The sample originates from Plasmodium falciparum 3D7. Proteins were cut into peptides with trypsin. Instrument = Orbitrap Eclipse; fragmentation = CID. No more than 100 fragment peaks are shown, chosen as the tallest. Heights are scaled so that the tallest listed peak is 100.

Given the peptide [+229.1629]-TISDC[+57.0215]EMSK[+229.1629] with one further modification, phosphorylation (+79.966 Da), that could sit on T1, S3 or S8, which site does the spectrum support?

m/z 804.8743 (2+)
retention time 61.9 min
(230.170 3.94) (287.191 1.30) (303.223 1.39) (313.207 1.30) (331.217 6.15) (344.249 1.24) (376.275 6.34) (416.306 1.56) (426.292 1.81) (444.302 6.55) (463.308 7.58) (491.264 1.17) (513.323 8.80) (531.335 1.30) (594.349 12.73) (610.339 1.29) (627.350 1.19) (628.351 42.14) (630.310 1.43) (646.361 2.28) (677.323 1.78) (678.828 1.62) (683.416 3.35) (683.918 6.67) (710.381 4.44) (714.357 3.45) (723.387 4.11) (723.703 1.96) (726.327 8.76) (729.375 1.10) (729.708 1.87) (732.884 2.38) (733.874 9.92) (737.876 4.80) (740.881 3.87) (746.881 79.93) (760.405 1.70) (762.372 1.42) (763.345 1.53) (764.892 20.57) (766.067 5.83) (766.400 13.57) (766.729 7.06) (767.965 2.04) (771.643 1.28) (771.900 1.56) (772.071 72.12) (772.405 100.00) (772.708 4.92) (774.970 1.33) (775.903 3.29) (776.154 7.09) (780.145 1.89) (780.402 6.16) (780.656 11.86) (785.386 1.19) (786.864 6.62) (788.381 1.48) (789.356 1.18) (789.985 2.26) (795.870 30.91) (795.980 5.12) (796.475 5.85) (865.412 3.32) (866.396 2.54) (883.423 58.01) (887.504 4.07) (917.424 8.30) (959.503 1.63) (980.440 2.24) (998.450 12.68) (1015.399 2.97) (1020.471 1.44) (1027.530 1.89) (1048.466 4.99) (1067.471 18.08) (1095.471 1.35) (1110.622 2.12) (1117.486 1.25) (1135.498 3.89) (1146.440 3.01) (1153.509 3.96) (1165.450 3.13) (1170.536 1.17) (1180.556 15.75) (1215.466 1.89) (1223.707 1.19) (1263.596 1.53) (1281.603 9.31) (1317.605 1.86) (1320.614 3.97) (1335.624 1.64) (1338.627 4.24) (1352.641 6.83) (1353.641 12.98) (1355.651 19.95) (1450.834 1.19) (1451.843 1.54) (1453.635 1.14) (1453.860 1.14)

It is S3, and not T1, that fits b1 at 331.217, b2 at 444.302 and y7 at 1165.450. Looking at y3 at 594.349, y5 at 883.423 and y6 at 998.450, the match is with S3, not with S8. The site turns out to be S3: [+229.1629]-TIS[+79.9663]DC[+57.0215]EMSK[+229.1629].

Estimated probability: 0.99
Fragment assignments: y1 = 376.275, y2 = 463.308, y3 = 594.349, y4 = 723.387, y5 = 883.423, y6 = 998.450, y7 = 1165.450, b1 = 331.217, b2 = 444.302, b4 = 726.327, b6 = 1015.399, b7 = 1146.440, y5-H2O = 865.412, y5-NH3 = 866.396, y6-H2O = 980.440, y7-H3PO4 = 1067.471, y8-H3PO4 = 1180.556, b2-H2O = 426.292, b3-H3PO4 = 513.323, b4-H3PO4 = 628.351, b5-H3PO4 = 788.381, b6-H3PO4 = 917.424, b7-H3PO4 = 1048.466, b8-H3PO4 = 1135.498, b8-H2O = 1215.466, a1 = 303.223, a2 = 416.306, prec-H2O²⁺ = 795.870, intact tag = 230.170